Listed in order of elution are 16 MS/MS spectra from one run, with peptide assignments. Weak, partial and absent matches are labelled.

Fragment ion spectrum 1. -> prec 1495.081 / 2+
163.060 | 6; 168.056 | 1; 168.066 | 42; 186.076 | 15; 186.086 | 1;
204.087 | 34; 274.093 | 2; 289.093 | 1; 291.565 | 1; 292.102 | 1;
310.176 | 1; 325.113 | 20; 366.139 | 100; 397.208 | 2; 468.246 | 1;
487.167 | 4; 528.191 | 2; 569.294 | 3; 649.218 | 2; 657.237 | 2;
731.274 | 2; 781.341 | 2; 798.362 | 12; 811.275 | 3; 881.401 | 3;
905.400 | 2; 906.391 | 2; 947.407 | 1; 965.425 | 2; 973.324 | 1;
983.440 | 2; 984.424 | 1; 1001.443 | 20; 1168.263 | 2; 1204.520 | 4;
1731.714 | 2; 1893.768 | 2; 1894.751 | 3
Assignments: y2 +YK = 310.176, y3 +S = 397.208, y4 +A = 468.246, y5 +T = 569.294, ox HexNAc-2H2O = 168.066, ox HexNAc-H2O = 186.076, ox HexNAc = 204.087, ox HexHexNAc = 366.139, ox Hex2HexNAc = 528.191, Y0 = 798.362, Y1 = 1001.443, Y2 = 1204.520
Suggested sequence: NDTASYK carrying about 2191 Da of N-glycan of unsettled composition
Certainty: highly likely
Next best: none found

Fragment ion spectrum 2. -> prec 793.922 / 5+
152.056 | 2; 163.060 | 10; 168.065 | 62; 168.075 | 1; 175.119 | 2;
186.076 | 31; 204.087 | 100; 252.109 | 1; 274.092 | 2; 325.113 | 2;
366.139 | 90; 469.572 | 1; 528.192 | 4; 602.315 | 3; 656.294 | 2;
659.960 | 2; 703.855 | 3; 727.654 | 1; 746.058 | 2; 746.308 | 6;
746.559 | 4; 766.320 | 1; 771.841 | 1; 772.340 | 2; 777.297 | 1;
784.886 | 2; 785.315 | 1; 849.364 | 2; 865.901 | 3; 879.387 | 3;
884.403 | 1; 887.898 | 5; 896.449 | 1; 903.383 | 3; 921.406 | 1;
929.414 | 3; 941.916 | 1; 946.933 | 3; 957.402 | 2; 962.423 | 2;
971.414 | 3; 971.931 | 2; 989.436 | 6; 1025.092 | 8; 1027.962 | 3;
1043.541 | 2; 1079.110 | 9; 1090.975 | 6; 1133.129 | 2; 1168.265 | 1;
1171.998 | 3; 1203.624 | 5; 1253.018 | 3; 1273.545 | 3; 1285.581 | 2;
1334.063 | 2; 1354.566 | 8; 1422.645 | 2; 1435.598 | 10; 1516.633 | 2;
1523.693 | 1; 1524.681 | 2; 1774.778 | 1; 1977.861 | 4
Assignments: y1 +R = 175.119, y5 = 656.294, y7 +VE = 884.403, y11 = 1285.581, y12 +H = 1422.645, y13 +T = 1523.693, b2 +NH = 252.109, b3-H2O^2 = 168.075, ox HexNAc-2H2O = 168.065, ox HexNAc-H2O = 186.076, ox HexNAc = 204.087, ox HexHexNAc = 366.139, ox Hex2HexNAc = 528.192, Y1^3 = 659.960, Y2^3 = 727.654, Y0^2 = 887.898, Y1^2 = 989.436, Y2^2 = 1090.975, Y3^2 = 1171.998, Y4^2 = 1253.018, Y5^2 = 1334.063, Y0 = 1774.778, Y1 = 1977.861
Suggested sequence: N(HexNAc6Hex6)HTHGAC(cam)LVEC(cam)PSHR
Certainty: highly likely
Next best: none found

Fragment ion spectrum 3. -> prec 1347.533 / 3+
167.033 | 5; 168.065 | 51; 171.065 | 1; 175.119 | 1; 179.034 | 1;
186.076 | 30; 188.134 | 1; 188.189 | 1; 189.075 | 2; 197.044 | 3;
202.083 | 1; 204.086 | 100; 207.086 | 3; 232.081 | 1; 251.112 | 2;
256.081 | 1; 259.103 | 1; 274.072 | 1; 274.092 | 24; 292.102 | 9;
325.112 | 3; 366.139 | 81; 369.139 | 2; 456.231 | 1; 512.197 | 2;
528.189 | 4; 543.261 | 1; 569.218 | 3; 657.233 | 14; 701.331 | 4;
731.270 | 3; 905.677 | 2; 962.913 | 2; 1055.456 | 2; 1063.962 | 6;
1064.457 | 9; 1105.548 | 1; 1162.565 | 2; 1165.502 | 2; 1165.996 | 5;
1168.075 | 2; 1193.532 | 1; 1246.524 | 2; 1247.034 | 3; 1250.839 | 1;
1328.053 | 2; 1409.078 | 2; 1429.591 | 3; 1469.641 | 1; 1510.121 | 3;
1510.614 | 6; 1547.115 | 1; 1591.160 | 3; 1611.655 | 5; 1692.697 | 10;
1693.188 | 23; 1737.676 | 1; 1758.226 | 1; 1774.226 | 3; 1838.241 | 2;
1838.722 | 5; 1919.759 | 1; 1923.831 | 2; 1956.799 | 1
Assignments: y1 +R = 175.119, y4 +GHS = 456.231, y5 +S = 543.261, y7 +SA = 701.331, b2 +NS = 202.083, b3 +G = 259.103, ox HexNAc-2H2O = 168.065, ox HexNAc-H2O = 186.076, ox HexNAc = 204.086, ox NeuAc-H2O = 274.092, ox NeuAc = 292.102, ox HexHexNAc = 366.139, ox Hex2HexNAc = 528.189, ox HexHexNAcNeuAc = 657.233, Y1^2 = 1063.962, Y2^2 = 1165.502, Y3^2 = 1246.524, Y0 = 1923.831, Y1^2 isotope = 1064.457, Y2^2 isotope = 1165.996, Y3^2 isotope = 1247.034
Suggested sequence: NSGLYTC(cam)QANNSASGHSR with an N-glycan of about 2117 Da, composition not settled
Certainty: highly likely
Next best: none found

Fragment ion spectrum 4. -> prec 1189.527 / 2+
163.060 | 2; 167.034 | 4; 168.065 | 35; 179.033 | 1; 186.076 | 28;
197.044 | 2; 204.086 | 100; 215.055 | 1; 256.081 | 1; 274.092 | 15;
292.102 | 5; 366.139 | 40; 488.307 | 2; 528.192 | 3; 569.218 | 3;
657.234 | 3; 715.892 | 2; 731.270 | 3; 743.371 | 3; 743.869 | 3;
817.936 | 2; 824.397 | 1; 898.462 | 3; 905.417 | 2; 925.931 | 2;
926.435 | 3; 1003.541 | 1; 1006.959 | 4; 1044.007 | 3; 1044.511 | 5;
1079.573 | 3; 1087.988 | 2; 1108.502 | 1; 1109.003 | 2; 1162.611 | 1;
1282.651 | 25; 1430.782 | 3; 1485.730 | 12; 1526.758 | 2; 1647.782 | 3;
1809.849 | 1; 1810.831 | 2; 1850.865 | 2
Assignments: no assignments
Suggested sequence: unassigned

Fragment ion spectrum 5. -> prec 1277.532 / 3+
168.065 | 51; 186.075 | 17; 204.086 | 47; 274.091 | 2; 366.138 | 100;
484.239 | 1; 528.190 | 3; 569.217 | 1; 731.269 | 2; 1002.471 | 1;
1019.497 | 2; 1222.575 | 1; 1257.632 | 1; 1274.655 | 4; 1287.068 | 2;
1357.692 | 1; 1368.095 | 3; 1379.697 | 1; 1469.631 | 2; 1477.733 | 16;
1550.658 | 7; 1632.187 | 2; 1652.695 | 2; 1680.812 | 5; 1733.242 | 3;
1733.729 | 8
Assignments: no assignments
Suggested sequence: none found

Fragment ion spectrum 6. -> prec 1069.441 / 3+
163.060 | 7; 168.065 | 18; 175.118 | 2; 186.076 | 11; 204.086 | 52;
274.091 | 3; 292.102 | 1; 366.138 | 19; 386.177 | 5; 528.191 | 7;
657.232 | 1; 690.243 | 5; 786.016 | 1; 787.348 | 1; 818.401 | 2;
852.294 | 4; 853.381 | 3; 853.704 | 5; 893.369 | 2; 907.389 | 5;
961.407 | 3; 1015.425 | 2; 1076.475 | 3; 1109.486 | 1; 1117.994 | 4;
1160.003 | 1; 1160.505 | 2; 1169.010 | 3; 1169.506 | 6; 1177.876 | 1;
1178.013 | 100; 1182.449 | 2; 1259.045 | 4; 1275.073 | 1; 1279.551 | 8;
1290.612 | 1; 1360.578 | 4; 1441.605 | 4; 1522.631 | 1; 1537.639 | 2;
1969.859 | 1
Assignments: y1 +R = 175.118, b3 +RND = 386.177, b8 = 893.369, b10 +C(cam)E = 1182.449, b13 +IQN = 1537.639, b15^2 +PA = 853.381, ox HexNAc-2H2O = 168.065, ox HexNAc-H2O = 186.076, ox HexNAc = 204.086, ox HexHexNAc = 366.138, ox Hex2HexNAc = 528.191, Y3^3 = 907.389, Y4^3 = 961.407, Y5^3 = 1015.425, Y0^2 = 1076.475, Y1^2 = 1178.013, Y2^2 = 1279.551, Y3^2 = 1360.578, Y4^2 = 1441.605, Y5^2 = 1522.631
Suggested sequence: RNDAGSYEC(cam)EIQNPASANR, glycosylated (about 1054 Da of glycan, composition uncertain)
Certainty: highly likely
Next best: none found

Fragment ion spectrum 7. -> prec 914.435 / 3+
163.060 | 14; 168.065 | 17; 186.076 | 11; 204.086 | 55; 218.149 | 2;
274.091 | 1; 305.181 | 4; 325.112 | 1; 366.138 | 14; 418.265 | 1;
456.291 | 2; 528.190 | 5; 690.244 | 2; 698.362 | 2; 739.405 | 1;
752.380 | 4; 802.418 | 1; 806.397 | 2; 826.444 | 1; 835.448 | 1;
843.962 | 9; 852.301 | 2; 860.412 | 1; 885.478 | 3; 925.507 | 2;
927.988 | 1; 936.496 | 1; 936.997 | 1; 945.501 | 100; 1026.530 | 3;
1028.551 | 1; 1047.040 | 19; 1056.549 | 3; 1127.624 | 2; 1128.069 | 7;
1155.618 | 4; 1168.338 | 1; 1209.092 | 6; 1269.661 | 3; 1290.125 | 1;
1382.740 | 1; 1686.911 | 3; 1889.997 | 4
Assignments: y2 +AK = 218.149, y3 +S = 305.181, y4 +I = 418.265, b4 = 456.291, b7 +PGE = 739.405, b8 +S = 826.444, b9 +V = 925.507, b10 +M = 1056.549, b11 +V = 1155.618, b12 +N = 1269.661, b13 +I = 1382.740, a10 = 1028.551, a11 = 1127.624, ox HexNAc-2H2O = 168.065, ox HexNAc-H2O = 186.076, ox HexNAc = 204.086, ox HexHexNAc = 366.138, ox Hex2HexNAc = 528.190, Y2^3 = 698.362, Y3^3 = 752.380, Y4^3 = 806.397, Y0^2 = 843.962, Y5^3 = 860.412, Y1^2 = 945.501, Y2^2 = 1047.040, Y3^2 = 1128.069, Y4^2 = 1209.092, Y5^2 = 1290.125, Y0 = 1686.911, Y1 = 1889.997
Suggested sequence: VTVRPGESVMVN(HexNAc2Hex4)ISAK
Certainty: highly likely
Next best: none found

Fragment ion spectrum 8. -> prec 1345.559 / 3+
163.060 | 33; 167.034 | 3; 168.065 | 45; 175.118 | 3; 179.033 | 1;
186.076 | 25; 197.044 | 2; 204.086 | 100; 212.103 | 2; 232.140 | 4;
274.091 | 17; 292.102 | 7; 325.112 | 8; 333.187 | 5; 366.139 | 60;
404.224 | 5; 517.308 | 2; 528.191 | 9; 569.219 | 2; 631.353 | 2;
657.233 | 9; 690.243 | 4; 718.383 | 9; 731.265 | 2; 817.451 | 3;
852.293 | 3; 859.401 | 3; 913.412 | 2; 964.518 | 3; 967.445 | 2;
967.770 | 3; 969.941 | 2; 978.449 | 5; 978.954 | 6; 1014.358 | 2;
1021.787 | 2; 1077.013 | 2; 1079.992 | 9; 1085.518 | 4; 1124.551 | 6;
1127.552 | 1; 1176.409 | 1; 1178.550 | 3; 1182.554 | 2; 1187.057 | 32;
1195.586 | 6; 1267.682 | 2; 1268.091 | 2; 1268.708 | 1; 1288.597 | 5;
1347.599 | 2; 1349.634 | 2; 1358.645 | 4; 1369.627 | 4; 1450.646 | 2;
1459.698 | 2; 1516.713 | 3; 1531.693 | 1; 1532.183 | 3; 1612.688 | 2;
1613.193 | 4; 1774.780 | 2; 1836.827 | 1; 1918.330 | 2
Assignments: y1 +R = 175.118, y2 +G = 232.140, y3 +T = 333.187, y4 +A = 404.224, y5 +L = 517.308, y6 +N = 631.353, y7 +S = 718.383, y8 +V = 817.451, y9 +F = 964.518, y10 +C(cam) = 1124.551, y11 +A = 1195.586, y12 +Y = 1358.645, y13 +T = 1459.698, y14 +G = 1516.713, y18^2 = 978.449, y11-NH3 = 1178.550, y18-NH3^2 = 969.941, ox HexNAc-2H2O = 168.065, ox HexNAc-H2O = 186.076, ox HexNAc = 204.086, ox HexHexNAc = 366.139, ox Hex2HexNAc = 528.191, Y2^3 = 859.401, Y3^3 = 913.412, Y0^2 = 1085.518, Y1^2 = 1187.057, Y2^2 = 1288.597, Y3^2 = 1369.627, Y4^2 = 1450.646, int PN = 212.103, y18^2 isotope = 978.954
Suggested sequence: ITPNNNGTYAC(cam)FVSNLATGR plus an N-glycan near 1865 Da; its composition is open
Certainty: highly likely
Next best: none found

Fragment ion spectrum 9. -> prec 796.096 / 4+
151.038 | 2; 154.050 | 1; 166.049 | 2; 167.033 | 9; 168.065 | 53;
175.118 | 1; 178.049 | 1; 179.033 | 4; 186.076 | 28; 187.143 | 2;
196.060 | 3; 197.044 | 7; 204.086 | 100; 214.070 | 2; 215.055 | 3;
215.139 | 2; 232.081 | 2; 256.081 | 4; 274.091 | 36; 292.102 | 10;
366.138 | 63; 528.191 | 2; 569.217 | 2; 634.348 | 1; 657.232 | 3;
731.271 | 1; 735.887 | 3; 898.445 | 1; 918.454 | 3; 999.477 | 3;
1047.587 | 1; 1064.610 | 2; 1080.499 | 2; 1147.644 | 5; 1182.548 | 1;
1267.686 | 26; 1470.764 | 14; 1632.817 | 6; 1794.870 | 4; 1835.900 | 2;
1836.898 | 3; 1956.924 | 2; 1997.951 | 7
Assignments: y1 +R = 175.118, b2 +TL = 215.139, a2 = 187.143, ox HexNAc-2H2O = 168.065, ox HexNAc-H2O = 186.076, ox HexNAc = 204.086, ox NeuAc-H2O = 274.091, ox NeuAc = 292.102, ox HexHexNAc = 366.138, ox Hex2HexNAc = 528.191, Y1^2 = 634.348, ox HexHexNAcNeuAc = 657.232, Y2^2 = 735.887, Y0 = 1064.610, Y1 = 1267.686, Y2 = 1470.764, Y3 = 1632.817, Y4 = 1794.870, Y5 = 1956.924
Suggested sequence: TLTLFN(HexNAc5Hex5NeuAc1)VTR
Certainty: highly likely
Next best: none found

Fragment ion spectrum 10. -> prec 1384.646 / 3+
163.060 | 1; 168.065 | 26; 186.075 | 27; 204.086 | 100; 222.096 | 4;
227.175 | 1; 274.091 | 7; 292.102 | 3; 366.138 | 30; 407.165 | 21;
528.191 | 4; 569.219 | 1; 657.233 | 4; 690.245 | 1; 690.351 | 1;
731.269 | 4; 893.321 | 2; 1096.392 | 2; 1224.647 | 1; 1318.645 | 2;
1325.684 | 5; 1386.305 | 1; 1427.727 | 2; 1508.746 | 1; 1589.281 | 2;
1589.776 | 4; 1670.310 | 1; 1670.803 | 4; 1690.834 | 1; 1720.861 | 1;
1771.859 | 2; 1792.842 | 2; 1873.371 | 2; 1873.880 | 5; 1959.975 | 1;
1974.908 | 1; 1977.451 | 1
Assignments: no assignments
Suggested sequence: no reliable match

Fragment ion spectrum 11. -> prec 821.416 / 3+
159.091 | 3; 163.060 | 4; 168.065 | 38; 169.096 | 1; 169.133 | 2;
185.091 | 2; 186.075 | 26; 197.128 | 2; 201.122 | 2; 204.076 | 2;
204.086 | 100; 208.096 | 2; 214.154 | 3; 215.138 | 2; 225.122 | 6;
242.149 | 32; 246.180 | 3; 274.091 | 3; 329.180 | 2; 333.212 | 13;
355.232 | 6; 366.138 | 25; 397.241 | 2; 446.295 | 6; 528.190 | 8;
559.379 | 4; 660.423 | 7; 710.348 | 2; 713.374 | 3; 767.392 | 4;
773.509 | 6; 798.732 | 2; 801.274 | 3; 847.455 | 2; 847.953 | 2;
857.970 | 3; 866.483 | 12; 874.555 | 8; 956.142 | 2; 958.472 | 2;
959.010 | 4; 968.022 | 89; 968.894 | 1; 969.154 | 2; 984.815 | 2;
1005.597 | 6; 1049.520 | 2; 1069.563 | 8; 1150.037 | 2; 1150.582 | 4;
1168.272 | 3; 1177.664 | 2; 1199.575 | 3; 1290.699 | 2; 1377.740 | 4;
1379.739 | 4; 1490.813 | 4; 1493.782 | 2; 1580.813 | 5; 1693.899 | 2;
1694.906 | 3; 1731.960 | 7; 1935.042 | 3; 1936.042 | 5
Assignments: y2 +VK = 246.180, y3 +S = 333.212, y4 +L = 446.295, y5 +L = 559.379, y6 +T = 660.423, y7 +L = 773.509, y8 +T = 874.555, y9 +M = 1005.597, y12 +NGN = 1290.699, y13 +S = 1377.740, y14 +L = 1490.813, b2 +LQ = 242.149, b3 +L = 355.232, y4-NH3^2 = 215.138, b2-NH3 = 225.122, b7-NH3 = 710.348, a2 = 214.154, ox HexNAc-2H2O = 168.065, ox HexNAc-H2O = 186.075, ox HexNAc = 204.086, ox HexHexNAc = 366.138, ox Hex2HexNAc = 528.190, Y2^3 = 713.374, Y3^3 = 767.392, Y0^2 = 866.483, Y1^2 = 968.022, Y2^2 = 1069.563, Y3^2 = 1150.582, Y0 = 1731.960, Y1 = 1935.042, int LS = 201.122, int QLS = 329.180, Y1 isotope = 1936.042
Suggested sequence: LQLSNGN(HexNAc2Hex2)MTLTLLSVK
Certainty: highly likely
Next best: none found

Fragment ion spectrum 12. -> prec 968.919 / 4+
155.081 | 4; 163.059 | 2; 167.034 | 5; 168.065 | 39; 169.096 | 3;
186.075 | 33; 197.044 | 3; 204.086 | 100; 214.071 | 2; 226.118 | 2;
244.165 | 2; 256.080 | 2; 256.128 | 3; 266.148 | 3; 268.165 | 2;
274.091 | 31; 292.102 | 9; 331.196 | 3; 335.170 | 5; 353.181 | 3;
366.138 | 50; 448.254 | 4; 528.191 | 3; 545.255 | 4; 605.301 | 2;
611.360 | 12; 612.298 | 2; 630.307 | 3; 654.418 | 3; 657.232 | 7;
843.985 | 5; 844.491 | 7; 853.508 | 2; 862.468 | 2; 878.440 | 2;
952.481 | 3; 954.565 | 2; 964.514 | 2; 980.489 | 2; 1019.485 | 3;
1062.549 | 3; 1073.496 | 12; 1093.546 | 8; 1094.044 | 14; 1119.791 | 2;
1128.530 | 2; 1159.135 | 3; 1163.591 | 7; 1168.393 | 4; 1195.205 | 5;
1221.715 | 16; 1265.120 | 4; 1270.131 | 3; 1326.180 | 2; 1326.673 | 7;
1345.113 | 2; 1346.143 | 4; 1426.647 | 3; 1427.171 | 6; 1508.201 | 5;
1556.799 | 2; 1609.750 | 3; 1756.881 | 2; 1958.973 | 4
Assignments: no assignments
Suggested sequence: unassigned

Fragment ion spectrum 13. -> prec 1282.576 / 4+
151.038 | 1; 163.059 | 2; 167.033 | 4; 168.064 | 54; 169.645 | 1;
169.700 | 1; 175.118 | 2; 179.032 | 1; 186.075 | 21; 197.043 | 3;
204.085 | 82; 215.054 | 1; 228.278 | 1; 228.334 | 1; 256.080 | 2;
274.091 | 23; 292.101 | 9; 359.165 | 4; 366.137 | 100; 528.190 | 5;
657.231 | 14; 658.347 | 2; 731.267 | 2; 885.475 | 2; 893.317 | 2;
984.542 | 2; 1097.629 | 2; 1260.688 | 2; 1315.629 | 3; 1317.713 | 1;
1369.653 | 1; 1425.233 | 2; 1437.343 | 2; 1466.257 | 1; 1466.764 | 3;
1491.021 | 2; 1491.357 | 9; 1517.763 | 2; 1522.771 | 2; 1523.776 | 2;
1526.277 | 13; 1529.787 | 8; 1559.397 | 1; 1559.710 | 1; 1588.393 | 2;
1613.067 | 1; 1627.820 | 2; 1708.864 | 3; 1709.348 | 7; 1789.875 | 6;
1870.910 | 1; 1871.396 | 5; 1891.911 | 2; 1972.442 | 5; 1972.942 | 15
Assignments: y1 +R = 175.118, b3 +RSD = 359.165, b6 +SVI = 658.347, b8 +LN = 885.475, b9 +V = 984.542, b10 +L = 1097.629, b11 +Y = 1260.688, b12 +G = 1317.713, b14 +PD = 1529.787, ox HexNAc-2H2O = 168.064, ox HexNAc-H2O = 186.075, ox HexNAc = 204.085, ox NeuAc-H2O = 274.091, ox NeuAc = 292.101, ox HexHexNAc = 366.137, ox Hex2HexNAc = 528.190, ox HexHexNAcNeuAc = 657.231, Y1^2 = 1526.277, Y2^2 = 1627.820, Y4^2 = 1789.875, Y5^2 = 1870.910, Y5^2 isotope = 1871.396
Suggested sequence: RSDSVILNVLYGPDAPTISPLN(HexNAc5Hex6NeuAc1)TSYR
Certainty: highly likely
Next best: none found

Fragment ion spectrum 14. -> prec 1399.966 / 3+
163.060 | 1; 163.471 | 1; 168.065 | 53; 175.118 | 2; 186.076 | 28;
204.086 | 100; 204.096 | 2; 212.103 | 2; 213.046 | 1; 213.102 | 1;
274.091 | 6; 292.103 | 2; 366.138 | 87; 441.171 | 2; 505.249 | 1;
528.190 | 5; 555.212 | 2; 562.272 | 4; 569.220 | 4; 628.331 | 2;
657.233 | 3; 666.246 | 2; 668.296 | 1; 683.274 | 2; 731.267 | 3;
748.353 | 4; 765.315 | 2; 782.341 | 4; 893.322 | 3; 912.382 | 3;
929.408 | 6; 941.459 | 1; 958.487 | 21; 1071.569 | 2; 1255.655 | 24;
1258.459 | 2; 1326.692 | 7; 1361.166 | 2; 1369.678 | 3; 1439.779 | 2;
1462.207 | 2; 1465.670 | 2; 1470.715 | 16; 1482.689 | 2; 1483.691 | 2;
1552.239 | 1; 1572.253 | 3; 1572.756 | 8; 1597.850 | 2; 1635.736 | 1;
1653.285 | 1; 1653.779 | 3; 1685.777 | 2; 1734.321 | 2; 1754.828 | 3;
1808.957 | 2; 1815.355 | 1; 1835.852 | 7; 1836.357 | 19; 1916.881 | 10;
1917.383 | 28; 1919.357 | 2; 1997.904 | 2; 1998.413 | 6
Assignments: y1 +R = 175.118, y4 +GSW = 505.249, y5 +G = 562.272, y6 +W = 748.353, y8 +PI = 958.487, y9 +I = 1071.569, y11 +PS = 1255.655, y11^2 = 628.331, y12 +A = 1326.692, y13 +L = 1439.779, y15 +GT = 1597.850, b2 +NP = 212.103, b5 +NND = 555.212, b6 +Q = 683.274, b7 +V = 782.341, b8 +F = 929.408, b14 = 1482.689, y8-NH3 = 941.459, b6-NH3 = 666.246, b7-NH3 = 765.315, b8-NH3 = 912.382, b14-NH3 = 1465.670, ox HexNAc-2H2O = 168.065, ox HexNAc-H2O = 186.076, ox HexNAc = 204.086, ox HexHexNAc = 366.138, ox Hex2HexNAc = 528.190, Y1^2 = 1470.715, Y2^2 = 1572.253, Y3^2 = 1653.285, Y4^2 = 1734.321, int PNND = 441.171, int PNNDQV = 668.296, b14 isotope = 1483.691, Y2^2 isotope = 1572.756, Y3^2 isotope = 1653.779
Suggested sequence: NPNNDQVFPNGTLAPSIPIWGGSWR plus an N-glycan near 1461 Da; its composition is open
Certainty: highly likely
Next best: none found

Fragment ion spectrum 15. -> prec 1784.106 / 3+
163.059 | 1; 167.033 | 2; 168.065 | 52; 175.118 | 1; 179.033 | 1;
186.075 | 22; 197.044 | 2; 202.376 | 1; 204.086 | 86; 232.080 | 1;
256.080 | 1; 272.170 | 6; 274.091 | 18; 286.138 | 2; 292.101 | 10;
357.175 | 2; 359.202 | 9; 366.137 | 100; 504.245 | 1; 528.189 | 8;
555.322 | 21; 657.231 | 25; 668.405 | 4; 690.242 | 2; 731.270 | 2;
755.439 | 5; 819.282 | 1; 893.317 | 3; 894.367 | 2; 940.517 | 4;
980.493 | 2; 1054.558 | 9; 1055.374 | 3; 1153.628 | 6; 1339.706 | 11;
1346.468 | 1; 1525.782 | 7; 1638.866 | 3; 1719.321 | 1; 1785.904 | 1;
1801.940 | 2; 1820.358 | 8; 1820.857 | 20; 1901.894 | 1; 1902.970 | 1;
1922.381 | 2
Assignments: no assignments
Suggested sequence: no peptide assigned

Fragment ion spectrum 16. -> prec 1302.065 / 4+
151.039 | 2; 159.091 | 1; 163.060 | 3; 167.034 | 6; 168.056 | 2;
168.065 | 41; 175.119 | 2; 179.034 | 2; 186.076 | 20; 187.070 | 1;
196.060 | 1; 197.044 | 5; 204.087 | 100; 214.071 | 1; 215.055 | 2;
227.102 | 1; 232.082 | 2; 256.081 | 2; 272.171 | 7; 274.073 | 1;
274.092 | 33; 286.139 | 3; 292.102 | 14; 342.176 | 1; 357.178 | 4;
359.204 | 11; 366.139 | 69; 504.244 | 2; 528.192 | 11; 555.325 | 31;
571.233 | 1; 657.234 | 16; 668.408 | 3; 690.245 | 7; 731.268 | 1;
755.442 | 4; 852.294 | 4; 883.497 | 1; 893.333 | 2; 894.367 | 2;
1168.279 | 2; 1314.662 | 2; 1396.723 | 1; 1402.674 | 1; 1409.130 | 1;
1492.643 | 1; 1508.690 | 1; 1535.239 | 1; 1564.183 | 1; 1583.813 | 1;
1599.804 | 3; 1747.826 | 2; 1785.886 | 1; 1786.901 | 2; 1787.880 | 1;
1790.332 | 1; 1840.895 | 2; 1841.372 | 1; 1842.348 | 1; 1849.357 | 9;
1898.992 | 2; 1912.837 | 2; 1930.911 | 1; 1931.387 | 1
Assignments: y1 +R = 175.119, y2 +P = 272.171, y3 +S = 359.204, y5 +PV = 555.325, y6 +L = 668.408, y7 +S = 755.442, y8 +Q = 883.497, y12 = 1396.723, b2 +DA = 187.070, b3 +V = 286.139, b4 +A = 357.178, b5 +F = 504.244, b8 +TC(cam)E = 894.367, b17 = 1912.837, y3-NH3 = 342.176, ox HexNAc-2H2O = 168.065, ox HexNAc-H2O = 186.076, ox HexNAc = 204.087, ox NeuAc-H2O = 274.092, ox NeuAc = 292.102, ox HexHexNAc = 366.139, ox Hex2HexNAc = 528.192, ox HexHexNAcNeuAc = 657.234, Y0^2 = 1747.826, Y1^2 = 1849.357, int EP = 227.102, int PETQD = 571.233, immonium W = 159.091
Suggested sequence: DAVAFTC(cam)EPETQDATYLWWVNN(HexNAc3Hex5NeuAc1)QSLPVSPR
Certainty: highly likely
Next best: none found

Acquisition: The digestion used trypsin. How were the ions fragmented? By HCD.